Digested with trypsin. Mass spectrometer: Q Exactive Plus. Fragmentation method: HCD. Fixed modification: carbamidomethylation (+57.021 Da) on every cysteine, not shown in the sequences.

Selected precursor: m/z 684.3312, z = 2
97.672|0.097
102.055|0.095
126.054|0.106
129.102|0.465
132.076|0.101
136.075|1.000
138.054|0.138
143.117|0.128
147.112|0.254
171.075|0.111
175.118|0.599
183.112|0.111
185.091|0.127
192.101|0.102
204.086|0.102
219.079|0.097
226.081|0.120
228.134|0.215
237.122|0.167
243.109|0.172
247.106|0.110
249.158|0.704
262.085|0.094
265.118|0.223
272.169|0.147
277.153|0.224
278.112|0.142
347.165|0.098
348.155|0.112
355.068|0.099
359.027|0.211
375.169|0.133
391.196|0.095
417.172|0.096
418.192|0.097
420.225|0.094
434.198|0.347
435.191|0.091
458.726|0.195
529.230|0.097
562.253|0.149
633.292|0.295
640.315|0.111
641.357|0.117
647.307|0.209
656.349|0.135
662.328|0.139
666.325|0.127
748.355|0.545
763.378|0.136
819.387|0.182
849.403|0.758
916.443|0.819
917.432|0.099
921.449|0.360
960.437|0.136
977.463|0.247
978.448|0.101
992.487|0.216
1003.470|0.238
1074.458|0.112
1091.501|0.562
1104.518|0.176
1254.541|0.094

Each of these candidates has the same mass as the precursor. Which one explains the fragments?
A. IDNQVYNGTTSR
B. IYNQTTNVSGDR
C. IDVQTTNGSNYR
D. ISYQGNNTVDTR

Best fit: B
Matching b and y ions: 1 for A, 10 for B, 2 for C and 4 for D.

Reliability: 99%
Peak identities:
136.08 → immonium Y
175.12 → y1
243.11 → NQ internal
249.16 → a2
277.15 → b2
278.11 → YN internal
347.17 → y3
391.20 → b3
417.17 → y4-NH3
434.20 → y4
647.31 → y6
748.36 → y7
849.40 → y8
916.44 → b8-H2O
917.43 → b8-NH3
960.44 → y9-NH3
977.46 → y9
1003.47 → b9-H2O
1091.50 → y10